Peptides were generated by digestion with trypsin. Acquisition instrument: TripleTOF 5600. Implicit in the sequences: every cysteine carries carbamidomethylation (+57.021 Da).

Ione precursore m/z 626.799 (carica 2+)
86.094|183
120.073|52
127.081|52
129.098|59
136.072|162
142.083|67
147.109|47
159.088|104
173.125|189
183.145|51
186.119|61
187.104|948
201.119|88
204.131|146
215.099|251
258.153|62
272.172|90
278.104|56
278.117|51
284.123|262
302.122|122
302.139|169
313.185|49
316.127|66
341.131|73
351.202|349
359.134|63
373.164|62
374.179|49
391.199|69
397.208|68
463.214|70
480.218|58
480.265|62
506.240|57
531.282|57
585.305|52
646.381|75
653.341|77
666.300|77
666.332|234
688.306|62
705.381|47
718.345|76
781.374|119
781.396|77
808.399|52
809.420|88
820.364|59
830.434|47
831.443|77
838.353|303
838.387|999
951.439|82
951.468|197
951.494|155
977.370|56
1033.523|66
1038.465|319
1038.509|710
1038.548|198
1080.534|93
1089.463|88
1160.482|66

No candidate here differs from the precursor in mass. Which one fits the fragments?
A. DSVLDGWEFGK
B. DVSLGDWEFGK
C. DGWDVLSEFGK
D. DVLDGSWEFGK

B

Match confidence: 0.99
Identified fragments:
mz,ion
838.387,y7
1038.509,y9
351.202,y3
284.123,b3-18
215.099,b2
666.332,y5
951.468,y8
86.094,Imm-L/I
302.139,b3
204.131,y2
781.374,y6
463.214,y4-17
397.208,b4-18
820.364,y7-18